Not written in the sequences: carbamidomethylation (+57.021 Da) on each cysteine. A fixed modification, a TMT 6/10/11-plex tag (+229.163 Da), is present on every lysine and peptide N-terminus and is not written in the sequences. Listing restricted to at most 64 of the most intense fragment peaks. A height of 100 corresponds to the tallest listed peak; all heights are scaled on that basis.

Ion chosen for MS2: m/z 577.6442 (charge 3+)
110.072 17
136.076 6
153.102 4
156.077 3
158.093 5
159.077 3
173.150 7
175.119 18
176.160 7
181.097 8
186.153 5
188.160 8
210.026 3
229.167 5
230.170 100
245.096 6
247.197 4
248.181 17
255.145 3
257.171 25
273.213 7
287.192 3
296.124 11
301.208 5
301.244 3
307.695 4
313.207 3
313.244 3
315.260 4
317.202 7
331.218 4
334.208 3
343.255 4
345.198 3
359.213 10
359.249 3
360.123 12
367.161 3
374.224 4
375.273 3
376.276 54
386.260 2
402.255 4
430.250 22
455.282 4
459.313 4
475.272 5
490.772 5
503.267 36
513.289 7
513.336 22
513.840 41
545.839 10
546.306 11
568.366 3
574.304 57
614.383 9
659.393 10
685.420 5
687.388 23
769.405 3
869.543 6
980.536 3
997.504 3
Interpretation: SGEAIPM(+15.99)DATHK (prob. 0.99)
Mods: oxidation on M7 | Chemical formula: C68[13C]8H125N17[15N]2O24S | Monoisotopic mass: 1729.9075 Da | Precursor mass error: +1.9 ppm | Bond coverage: 9 of 11 | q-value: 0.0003 | Protein match: DUF4399 domain-containing protein (EMIHUDRAFT_431800, R1E2C4) | Position in protein: 99-110 | Order not fixed by the main ion series: P6-D8
Annotated peaks:
| m/z | ion |
|---|---|
| 376.28 | y1 |
| 513.34 | y2 |
| 257.17 | y2^2 |
| 614.38 | y3 |
| 307.70 | y3^2 |
| 685.42 | y4 |
| 317.20 | b1 |
| 374.22 | b2 |
| 503.27 | b3 |
| 574.30 | b4 |
| 687.39 | b5 |
| 359.25 | y1-NH3 |
| 334.21 | y4-H2O^2 |
| 980.54 | y7-CH4SO |
| 475.27 | a3 |
| 546.31 | a4 |
| 659.39 | a5 |
| 360.12 | int PM(+15.99)D |
| 110.07 | immonium H |
| 230.17 | cleaved tag |

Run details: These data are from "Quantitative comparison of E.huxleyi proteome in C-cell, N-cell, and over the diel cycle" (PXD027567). organism=Emiliania huxleyi. Quantitative TMT proteomics of whole-cell Emiliania huxleyi proteome over a 24 hour light/dark cycle, and comparing calcifying C-cells with non-calcifying N-cells. The design samples time points across the diel cycle. Digestion enzyme: trypsin. Fragmentation by HCD; spectra measured on Q Exactive HF.